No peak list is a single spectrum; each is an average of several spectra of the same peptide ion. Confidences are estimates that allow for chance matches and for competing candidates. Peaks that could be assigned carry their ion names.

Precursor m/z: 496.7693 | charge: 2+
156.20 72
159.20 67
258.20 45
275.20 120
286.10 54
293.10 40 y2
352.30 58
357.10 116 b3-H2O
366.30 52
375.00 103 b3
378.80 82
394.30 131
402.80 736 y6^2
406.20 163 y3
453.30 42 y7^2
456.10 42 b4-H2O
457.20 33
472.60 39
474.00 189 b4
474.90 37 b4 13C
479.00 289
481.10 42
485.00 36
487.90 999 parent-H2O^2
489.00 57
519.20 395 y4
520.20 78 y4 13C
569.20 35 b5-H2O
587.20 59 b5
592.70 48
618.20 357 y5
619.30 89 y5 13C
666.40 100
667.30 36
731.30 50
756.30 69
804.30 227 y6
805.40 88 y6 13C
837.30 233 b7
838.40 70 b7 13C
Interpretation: STWVILHH (99%)
Modifications: none | Chemical formula: C47H69N13O11 | Intensity explained: 73% | Bond coverage: 7 of 7 | Source protein: Cytochrome b5 (Cyb5a, P00173) | Protein's organism: Rattus norvegicus | Residues the ladder does not order: none

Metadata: The biological material was derived from Rattus norvegicus. Fragmentation by CID. Fragment tolerance: 0.5 m/z.